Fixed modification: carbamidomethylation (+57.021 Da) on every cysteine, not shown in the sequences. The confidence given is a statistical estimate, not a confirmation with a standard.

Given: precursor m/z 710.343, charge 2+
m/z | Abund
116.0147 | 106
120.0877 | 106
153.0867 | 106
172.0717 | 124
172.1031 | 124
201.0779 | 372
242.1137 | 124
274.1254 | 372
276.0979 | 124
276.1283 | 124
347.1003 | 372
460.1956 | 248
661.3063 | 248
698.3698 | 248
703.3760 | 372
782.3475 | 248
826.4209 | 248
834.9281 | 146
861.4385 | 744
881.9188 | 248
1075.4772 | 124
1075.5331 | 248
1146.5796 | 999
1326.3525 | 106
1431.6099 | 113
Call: LCADVSLGDDNIK - 0.90
Monoisotopic mass: 1418.6711 Da | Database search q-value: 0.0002
Ion assignments: y(11) 1146.5796 | y(8) 861.4385 | b(2) 274.1254 | b(4) 460.1956 | y(6) 661.3063 | y(10) 1075.5331

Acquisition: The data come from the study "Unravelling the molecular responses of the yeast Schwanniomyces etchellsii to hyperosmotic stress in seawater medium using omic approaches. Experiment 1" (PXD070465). Enzyme: trypsin. Spectra were acquired on TripleTOF 6600+.